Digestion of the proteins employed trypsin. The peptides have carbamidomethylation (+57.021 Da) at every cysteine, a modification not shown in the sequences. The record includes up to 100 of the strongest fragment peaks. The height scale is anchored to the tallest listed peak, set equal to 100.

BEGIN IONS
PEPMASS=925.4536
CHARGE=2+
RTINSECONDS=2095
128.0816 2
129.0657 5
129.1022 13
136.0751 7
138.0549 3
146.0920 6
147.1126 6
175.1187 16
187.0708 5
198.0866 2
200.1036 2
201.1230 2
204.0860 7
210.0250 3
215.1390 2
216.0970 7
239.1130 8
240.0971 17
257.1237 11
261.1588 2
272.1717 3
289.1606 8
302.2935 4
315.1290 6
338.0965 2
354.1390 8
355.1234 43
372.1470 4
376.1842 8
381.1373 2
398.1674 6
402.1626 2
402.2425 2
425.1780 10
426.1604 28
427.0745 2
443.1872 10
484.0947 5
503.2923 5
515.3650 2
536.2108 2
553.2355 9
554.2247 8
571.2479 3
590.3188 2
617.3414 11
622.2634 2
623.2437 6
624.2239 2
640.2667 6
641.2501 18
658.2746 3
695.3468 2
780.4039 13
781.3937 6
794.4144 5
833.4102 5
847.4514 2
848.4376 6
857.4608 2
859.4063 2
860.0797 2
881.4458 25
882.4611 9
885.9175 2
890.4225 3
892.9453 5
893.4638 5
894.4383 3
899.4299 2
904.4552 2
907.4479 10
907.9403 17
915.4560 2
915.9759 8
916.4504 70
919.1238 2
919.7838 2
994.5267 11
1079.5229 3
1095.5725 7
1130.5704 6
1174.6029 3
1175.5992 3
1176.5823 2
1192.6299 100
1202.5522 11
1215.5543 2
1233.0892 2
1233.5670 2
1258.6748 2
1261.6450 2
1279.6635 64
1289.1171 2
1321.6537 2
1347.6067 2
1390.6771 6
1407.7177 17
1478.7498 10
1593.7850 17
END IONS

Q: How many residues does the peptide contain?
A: Residues: 16.

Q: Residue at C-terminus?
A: Arginine (R)

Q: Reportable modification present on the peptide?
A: Nope.

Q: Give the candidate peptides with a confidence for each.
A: QQDAQSPTLTYNTINR
Chance of being right: 99%

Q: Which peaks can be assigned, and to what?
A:
- y10, 1192.6299
- p-H2O++, 916.4504
- y11, 1279.6635
- b3-NH3, 355.1234
- b4-NH3, 426.1604
- y7, 881.4458
- b6-NH3, 641.2501
- y14, 1593.7850
- y12, 1407.7177
- b2-NH3, 240.0971
- y1, 175.1187
- y6, 780.4039
- y5, 617.3414
- y8, 994.5267
- b2, 257.1237
- b4, 443.1872
- y13, 1478.7498
- b4-H2O, 425.1780
- b5-H2O, 553.2355
- b3-H2O, 354.1390
- y2, 289.1606
- b2-H2O, 239.1130
- b5-NH3, 554.2247
- internal QS, 216.0970
- y9, 1095.5725
- Y immonium, 136.0751
- b6-H2O, 640.2667
- y12-NH3, 1390.6771
- internal QDA, 315.1290
- internal DA, 187.0708
- y4, 503.2923
- b3, 372.1470
- b6, 658.2746
- y10-NH3, 1175.5992
- y10-H2O, 1174.6029
- b5, 571.2479
- b11, 1233.5670
- y3, 402.2425
- y12-H2O++, 695.3468
- y11-H2O, 1261.6450
- b11-H2O, 1215.5543
- internal AQ, 200.1036
- internal QS-H2O, 198.0866
- b12, 1347.6067
- internal DAQS, 402.1626
- internal TL, 215.1390

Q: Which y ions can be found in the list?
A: y1, y2, y3, y4, y5, y6, y7, y8, y9, y10, y11, y12, y13 and y14.

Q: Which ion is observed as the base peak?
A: Identity of m/z 1192.6299: y10 - the last 10 residues (PTLTYNTINR), charge 1+.

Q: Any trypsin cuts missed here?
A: Zero missed sites.